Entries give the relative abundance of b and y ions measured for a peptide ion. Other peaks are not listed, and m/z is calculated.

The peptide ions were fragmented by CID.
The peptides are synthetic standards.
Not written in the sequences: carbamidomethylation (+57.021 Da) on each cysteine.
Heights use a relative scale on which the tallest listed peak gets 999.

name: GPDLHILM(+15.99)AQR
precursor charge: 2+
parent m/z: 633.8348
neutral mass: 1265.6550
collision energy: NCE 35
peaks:
270.108; 217 = b3
303.178; 60 = y2
374.215; 169 = y3
383.193; 120 = b4
442.742; 361 = y7++
447.231; 12 = b8++
499.284; 650 = y8++
520.251; 602 = b5
521.250; 385 = y4
546.779; 24 = b10++
556.798; 193 = y9++
605.324; 470 = y10++
746.420; 313 = b7
747.418; 999 = y6
884.477; 819 = y7
893.455; 120 = b8
964.492; 60 = b9
997.561; 96 = y8
1092.551; 120 = b10
1112.588; 48 = y9
END

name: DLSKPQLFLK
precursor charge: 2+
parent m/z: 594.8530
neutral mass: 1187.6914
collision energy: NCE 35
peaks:
229.118; 50 = b2
260.197; 40 = y2
316.150; 40 = b3
373.234; 10 = y6++
407.265; 50 = y3
437.281; 60 = y7++
480.797; 240 = y8++
520.349; 30 = y4
537.340; 310 = y9++
648.408; 10 = y5
669.357; 10 = b6
745.461; 999 = y6
782.441; 50 = b7
873.556; 80 = y7
929.509; 90 = b8
960.588; 180 = y8
1042.593; 100 = b9
END

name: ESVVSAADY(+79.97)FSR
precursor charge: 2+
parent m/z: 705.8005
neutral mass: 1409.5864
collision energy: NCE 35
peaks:
262.151; 30 = y2
316.150; 70 = b3
409.219; 90 = y3
415.219; 100 = b4
498.695; 20 = y8++
502.251; 20 = b5
548.229; 150 = y9++
573.288; 60 = b6
597.763; 90 = y10++
641.279; 50 = y11++
644.325; 40 = b7
652.249; 110 = y4
759.352; 30 = b8
767.276; 330 = y5
838.313; 589 = y6
909.350; 360 = y7
996.382; 999 = y8
1002.382; 30 = b9
1095.451; 220 = y9
1149.450; 20 = b10
1194.519; 10 = y10
1236.482; 20 = b11
END

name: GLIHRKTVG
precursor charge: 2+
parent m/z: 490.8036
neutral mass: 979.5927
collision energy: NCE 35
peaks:
171.113; 30 = b2
175.108; 20 = y2
276.155; 10 = y3
284.197; 30 = b3
349.209; 310 = y6++
353.230; 260 = b6++
404.250; 679 = y4
405.751; 999 = y7++
421.256; 150 = b4
453.288; 969 = b8++
462.293; 120 = y8++
560.352; 280 = y5
577.357; 130 = b5
697.410; 579 = y6
705.452; 310 = b6
806.500; 50 = b7
810.494; 150 = y7
END

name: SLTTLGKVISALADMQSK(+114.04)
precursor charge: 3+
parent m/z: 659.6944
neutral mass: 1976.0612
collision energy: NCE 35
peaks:
201.123; 30 = b2
261.156; 300 = y1
302.171; 30 = b3
348.188; 749 = y2
351.213; 10 = b7++
397.179; 30 = y6++
400.747; 70 = b8++
403.219; 20 = b4
453.721; 80 = y7++
457.289; 50 = b9++
476.246; 110 = y3
489.240; 80 = y8++
500.806; 70 = b10++
516.303; 100 = b5
532.756; 80 = y9++
536.324; 589 = b11++
573.324; 50 = b6
589.298; 110 = y10++
592.866; 509 = b12++
607.287; 240 = y4
628.385; 400 = b13++
638.832; 110 = y11++
685.898; 420 = b14++
701.419; 70 = b7
702.879; 50 = y12++
722.314; 829 = y5
731.390; 120 = y13++
751.418; 270 = b15++
787.932; 40 = y14++
793.351; 859 = y6
800.488; 110 = b8
815.448; 889 = b16++
838.456; 100 = y15++
858.964; 999 = b17++
888.980; 260 = y16++
906.435; 240 = y7
913.572; 260 = b9
945.522; 20 = y17++
977.472; 40 = y8
1000.604; 80 = b10
1064.504; 60 = y9
1071.641; 300 = b11
1184.725; 70 = b12
1255.762; 30 = b13
1370.789; 20 = b14
END

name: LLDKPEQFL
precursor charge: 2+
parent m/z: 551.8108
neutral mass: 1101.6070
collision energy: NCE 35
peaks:
227.175; 250 = b2
279.170; 310 = y2
342.202; 90 = b3
407.229; 30 = y3
412.729; 50 = b7++
438.727; 80 = y7++
470.297; 100 = b4
486.263; 529 = b8++
495.269; 100 = y8++
633.324; 160 = y5
696.393; 60 = b6
761.419; 100 = y6
824.451; 559 = b7
876.446; 999 = y7
971.520; 220 = b8
989.530; 60 = y8
END

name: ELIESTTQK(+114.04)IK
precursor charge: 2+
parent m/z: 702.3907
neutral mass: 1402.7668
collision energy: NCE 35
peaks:
243.134; 280 = b2
260.197; 70 = y2
356.218; 110 = b3
460.264; 50 = y7++
485.261; 110 = b4
502.335; 290 = y3
524.785; 120 = y8++
572.293; 140 = b5
572.796; 50 = b9++
581.327; 569 = y9++
629.338; 10 = b10++
630.393; 240 = y4
637.869; 100 = y10++
673.340; 60 = b6
731.441; 420 = y5
774.388; 20 = b7
832.489; 430 = y6
902.447; 120 = b8
919.521; 999 = y7
1048.563; 709 = y8
1144.584; 70 = b9
1161.647; 120 = y9
1257.668; 220 = b10
END

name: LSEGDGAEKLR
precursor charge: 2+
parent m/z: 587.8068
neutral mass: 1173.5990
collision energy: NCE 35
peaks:
175.119; 40 = y1
201.123; 70 = b2
288.203; 100 = y2
330.166; 40 = b3
337.203; 130 = y6++
387.187; 20 = b4
394.717; 40 = y7++
416.298; 250 = y3
423.227; 290 = y8++
487.749; 709 = y9++
500.751; 20 = b10++
502.214; 230 = b5
531.265; 999 = y10++
545.341; 180 = y4
559.236; 40 = b6
616.378; 90 = y5
630.273; 20 = b7
673.399; 959 = y6
759.316; 50 = b8
788.426; 200 = y7
845.448; 559 = y8
887.411; 40 = b9
974.490; 270 = y9
1000.495; 140 = b10
1061.522; 80 = y10
END

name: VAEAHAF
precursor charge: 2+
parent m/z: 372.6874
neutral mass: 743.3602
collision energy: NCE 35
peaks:
166.086; 30 = y1
171.113; 460 = b2
237.123; 30 = y2
290.148; 30 = b6++
300.155; 60 = b3
323.153; 30 = y6++
445.219; 210 = y4
508.251; 50 = b5
574.262; 999 = y5
579.289; 50 = b6
645.299; 460 = y6
END

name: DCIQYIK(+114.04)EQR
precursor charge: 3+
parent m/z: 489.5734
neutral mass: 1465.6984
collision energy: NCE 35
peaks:
175.119; 30 = y1
276.065; 200 = b2
303.178; 80 = y2
337.683; 360 = y4++
389.149; 70 = b3
394.225; 200 = y5++
432.220; 220 = y3
475.756; 320 = y6++
517.208; 50 = b4
518.250; 60 = b7++
539.786; 160 = y7++
582.771; 20 = b8++
596.328; 999 = y8++
646.801; 20 = b9++
674.358; 160 = y4
676.343; 50 = y9++
680.271; 130 = b5
787.442; 20 = y5
793.355; 70 = b6
950.505; 40 = y6
END

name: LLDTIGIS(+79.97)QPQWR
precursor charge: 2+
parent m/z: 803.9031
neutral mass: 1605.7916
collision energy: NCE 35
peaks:
342.202; 100 = b3
361.198; 100 = y2
441.187; 30 = y6++
443.250; 130 = b4
526.240; 80 = y8++
556.334; 260 = b5
582.782; 80 = y9++
586.310; 999 = y4
613.356; 200 = b6
633.306; 110 = y10++
690.819; 210 = y11++
714.368; 270 = y5
726.440; 579 = b7
747.361; 420 = y12++
881.367; 709 = y6
994.451; 60 = y7
1021.497; 150 = b9
1051.472; 939 = y8
1164.556; 100 = y9
1246.608; 40 = b11
1265.604; 70 = y10
1380.631; 20 = y11
END